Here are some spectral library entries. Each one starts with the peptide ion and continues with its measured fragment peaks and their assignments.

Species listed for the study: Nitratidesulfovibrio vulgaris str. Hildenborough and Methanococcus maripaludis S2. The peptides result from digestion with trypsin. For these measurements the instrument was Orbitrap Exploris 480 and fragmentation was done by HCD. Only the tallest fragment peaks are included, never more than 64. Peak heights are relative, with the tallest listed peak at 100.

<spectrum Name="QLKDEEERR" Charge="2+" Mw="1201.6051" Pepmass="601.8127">
<mz_array>101.071 112.088 129.103 147.113 175.120 185.129 185.165 196.146 200.104 213.161 214.155 218.151 244.131 256.166 261.157 271.141 273.192 328.200 329.185 331.221 342.204 346.210 355.163 357.181 358.173 359.678 372.188 373.216 374.214 375.199 384.225 390.197 417.249 427.266 438.236 455.264 456.253 460.264 467.263 468.246 474.308 481.239 485.273 487.262 488.279 503.282 537.786 562.790 563.286 572.291 583.803 584.288 589.311 592.807 593.301 701.329 718.350 816.356 833.375 854.390 944.449 961.471 1028.495 1046.509</mz_array>
<intensity_array>3 2 15 3 16 4 3 3 4 5 4 4 3 4 17 2 3 3 3 7 2 5 2 2 3 5 8 4 6 11 6 9 9 2 2 6 2 2 3 5 8 5 3 10 2 5 3 2 4 2 4 17 3 67 100 2 8 3 3 2 2 4 5 2</intensity_array>
<ion>"a1" "R-NH3 immonium" "" "" "y1" "" "" "" "" "" "a2" "" "KD internal" "" "" "" "" "" "" "y2" "" "" "" "" "" "y5++" "b6++" "" "" "" "" "" "" "" "" "" "" "y3" "b4-H2O" "b4-NH3" "" "y7++" "b4" "" "" "" "y8++" "" "" "" "" "" "y4" "prec-H2O++" "prec-NH3++" "y5-NH3" "y5" "y6-NH3" "y6" "b7-H2O" "y7-NH3" "y7" "b8" ""</ion>
</spectrum>
Probability: 0.99

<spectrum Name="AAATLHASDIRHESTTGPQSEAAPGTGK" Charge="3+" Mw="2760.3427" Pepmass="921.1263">
<mz_array>102.341 102.351 102.378 102.388 102.425 110.072 143.083 204.135 214.120 256.131 297.157 305.182 315.168 339.206 400.257 410.242 428.254 441.247 459.258 521.763 530.296 537.317 565.311 601.330 636.350 687.352 715.014 730.867 778.712 781.394 816.408 822.914 831.920 838.408 850.098 860.431 873.773 905.945 909.124 915.123 962.483 972.987 973.490 1019.987 1020.507 1042.512 1063.520 1081.028 1082.008 1090.530 1099.039 1107.559 1116.547 1138.068 1143.067 1143.555 1152.061 1158.557 1167.564 1200.599 1224.110 1274.625 1388.668 1465.713</mz_array>
<intensity_array>4 11 5 14 8 4 4 7 5 4 10 5 13 4 5 12 7 10 100 5 15 10 19 8 15 9 4 4 24 4 7 5 6 33 9 8 11 5 5 19 50 6 9 4 5 6 24 14 8 4 37 4 24 5 6 6 60 4 47 7 10 5 4 5</intensity_array>
<ion>"" "" "" "" "" "H immonium" "b2" "y2" "b3" "TGP internal" "b4-H2O" "y3" "b4" "" "a5" "b5-H2O" "b5" "y5-H2O" "y5" "y11++" "y6" "a6" "b6" "y7" "b7" "b13++" "" "b14++" "" "b15++" "" "b16-H2O++" "b16++" "b9" "" "b17++" "y26+++" "y18++" "" "prec-H2O+++" "y19++" "b19++" "b19++ M+1" "y20++" "" "y11" "y21++" "b21++" "" "y22-NH3++" "y22++" "" "b22++" "" "b23-H2O++" "b23-NH3++" "b23++" "y23-H2O++" "y23++" "y13" "y24++" "y25++" "y15" ""</ion>
</spectrum>
Probability: 0.99

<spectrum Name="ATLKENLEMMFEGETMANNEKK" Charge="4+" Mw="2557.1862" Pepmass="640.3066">
<mz_array>100.076 102.055 104.053 120.081 129.102 145.097 147.113 173.092 187.072 187.091 227.176 235.094 249.124 251.123 263.089 275.208 277.119 279.118 334.138 364.186 371.726 408.160 410.159 441.242 450.247 468.238 471.269 518.296 527.275 552.266 561.268 614.316 615.309 616.782 625.789 632.339 657.358 681.305 690.811 699.321 703.375 727.404 753.860 764.845 770.443 810.402 830.364 834.417 881.470 882.466 885.880 894.883 895.450 895.909 899.485 935.463 941.533 1030.525 1064.507 1104.510 1121.528 1161.569 1250.572 1397.636</mz_array>
<intensity_array>10 50 100 52 30 19 15 19 7 12 9 18 23 27 18 14 24 14 9 8 15 8 7 7 13 17 13 10 8 10 47 12 9 23 42 22 63 8 8 94 50 11 26 62 54 28 51 34 7 8 8 11 29 8 52 49 20 22 12 9 66 7 28 16</intensity_array>
<ion>"" "E immonium" "M immonium" "F immonium" "y1-H2O" "a2" "y1" "b2" "EG internal" "" "" "MM-CO internal" "FE-CO internal" "MF-CO internal" "MM internal" "y2" "FE internal" "MF internal" "FEG internal" "" "" "MFE internal" "MMF internal" "b8-H2O++" "b8++" "y8++" "" "y4" "" "y10-H2O++" "y10++" "" "y5-NH3" "y11-H2O++" "y11++" "y5" "b6" "" "y12-NH3++" "y12++" "y6" "" "" "y13++" "b7" "" "y14++" "y7" "b8-H2O" "b8-NH3" "y15-H2O++" "y15++" "" "" "b8" "y8" "" "b9" "y9" "y10-NH3" "y10" "b10" "y11" "y12"</ion>
</spectrum>
Probability: 0.99